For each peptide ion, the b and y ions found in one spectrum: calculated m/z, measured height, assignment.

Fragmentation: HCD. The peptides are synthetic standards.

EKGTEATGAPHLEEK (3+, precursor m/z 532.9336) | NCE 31
147.113 453 y1
258.145 365 b2
276.155 445 y2
315.166 98 b3
328.174 81 y5^2
376.701 999 y6^2
412.219 90 y7^2
440.730 128 y8^2
491.254 224 y9^2
518.282 240 y4
591.293 526 y11^2
655.341 198 y5
661.323 333 b13^2
670.328 531 y13^2
717.341 104 b7
725.844 134 b14^2
734.376 133 y14^2
752.394 984 y6
774.363 89 b8
845.400 98 b9
880.452 403 y8
981.500 276 y9
1052.537 100 y10

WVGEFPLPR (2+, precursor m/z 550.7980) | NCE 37
175.119 40 y1
241.658 17 y4^2
272.172 110 y2
286.155 66 b2
315.192 7 y5^2
343.176 24 b3
385.256 18 y3
472.219 6 b4
482.309 328 y4
629.377 384 y5
758.420 76 y6
815.441 999 y7
914.509 252 y8

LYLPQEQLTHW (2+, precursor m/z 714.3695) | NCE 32
205.097 41 y1
277.155 911 b2
342.156 167 y2
390.239 58 b3
443.204 95 y3
471.227 8 y7^2
519.754 663 y8^2
556.288 69 y4
576.296 107 y9^2
684.346 61 y5
813.389 173 y6
941.448 113 y7
1038.500 999 y8
1151.584 144 y9
1314.648 17 y10

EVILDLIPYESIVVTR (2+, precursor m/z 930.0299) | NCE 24
175.119 6 y1
229.118 73 b2
276.167 17 y2
342.202 164 b3
375.235 17 y3
455.286 82 b4
474.303 12 y4
532.293 9 y9^2
570.313 162 b5
587.388 4 y5
588.835 4 y10^2
674.420 22 y6
683.397 338 b6
796.482 125 b7
803.462 8 y7
893.534 3 b8
966.525 14 y8
1063.578 999 y9
1176.662 140 y10
1289.746 45 y11
1404.773 71 y12
1517.857 37 y13
1630.941 5 y14

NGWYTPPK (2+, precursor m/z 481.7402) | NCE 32
147.113 41 y1
172.072 108 b2
244.166 184 y2
341.218 999 y3
358.151 174 b3
442.266 197 y4
521.214 6 b4
605.329 273 y5
622.262 5 b5
791.409 109 y6
848.430 82 y7

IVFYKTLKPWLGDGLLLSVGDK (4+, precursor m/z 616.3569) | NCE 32
147.113 104 y1
213.160 314 b2
262.140 74 y2
309.676 52 y6^2
319.161 416 y3
360.228 185 b3
366.219 31 y7^2
418.230 264 y4
505.262 999 y5
523.292 53 b4
618.346 850 y6
651.386 35 b5
686.877 25 y13^2
731.430 332 y7
752.434 60 b6
781.443 61 b13^2
809.953 144 b14^2
865.518 68 b7
866.495 204 b15^2
923.037 42 b16^2
993.613 37 b8
1372.747 27 y13

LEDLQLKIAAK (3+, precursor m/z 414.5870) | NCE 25
147.113 140 y1
218.150 36 y2
243.134 171 b2
289.187 36 y3
358.161 26 b3
386.258 42 y7^2
402.271 61 y4
442.800 219 y8^2
471.245 63 b4
500.314 941 y9^2
530.366 62 y5
564.835 999 y10^2
643.450 97 y6
771.509 68 y7